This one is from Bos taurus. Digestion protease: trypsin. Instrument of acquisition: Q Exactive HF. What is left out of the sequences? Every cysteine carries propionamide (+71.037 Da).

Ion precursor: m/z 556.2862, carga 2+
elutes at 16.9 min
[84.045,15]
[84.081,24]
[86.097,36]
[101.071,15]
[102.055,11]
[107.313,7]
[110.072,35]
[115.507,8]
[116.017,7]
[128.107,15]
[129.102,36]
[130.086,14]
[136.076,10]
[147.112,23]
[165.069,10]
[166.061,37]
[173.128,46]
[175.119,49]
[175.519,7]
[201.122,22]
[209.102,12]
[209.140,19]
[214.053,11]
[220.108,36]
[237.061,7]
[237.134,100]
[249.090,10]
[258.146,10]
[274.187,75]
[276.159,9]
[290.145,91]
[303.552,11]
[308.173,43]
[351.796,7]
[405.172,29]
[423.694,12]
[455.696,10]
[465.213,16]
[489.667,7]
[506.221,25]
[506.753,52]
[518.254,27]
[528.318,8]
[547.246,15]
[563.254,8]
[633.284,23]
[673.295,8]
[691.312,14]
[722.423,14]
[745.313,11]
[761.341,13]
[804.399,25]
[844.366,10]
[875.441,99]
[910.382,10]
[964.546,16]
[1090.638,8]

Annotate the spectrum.
y1 +R at 175.119; y2 +V at 274.187; y4 +CD at 563.254; y5 +Q at 691.312; y6 +I at 804.399; y7 +A at 875.441; y8(2+) +H at 506.753; b2 +VH at 237.134; b3 +A at 308.173; a2 at 209.140; int(HA) at 209.102; imm Q-NH3 at 84.045; imm L/I at 86.097; imm Q at 101.071; imm H at 110.072

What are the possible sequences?
VHAIQCDVR [99%]

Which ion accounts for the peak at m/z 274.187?
The peak at m/z 274.187 comes from y2, that is, the last 2 residues (VR), charge 1+.

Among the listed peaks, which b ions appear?
b2 and b3.

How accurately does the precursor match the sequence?
Calculated m/z 556.2875 implies an error of -2.3 ppm.

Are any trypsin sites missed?
No missed cleavages.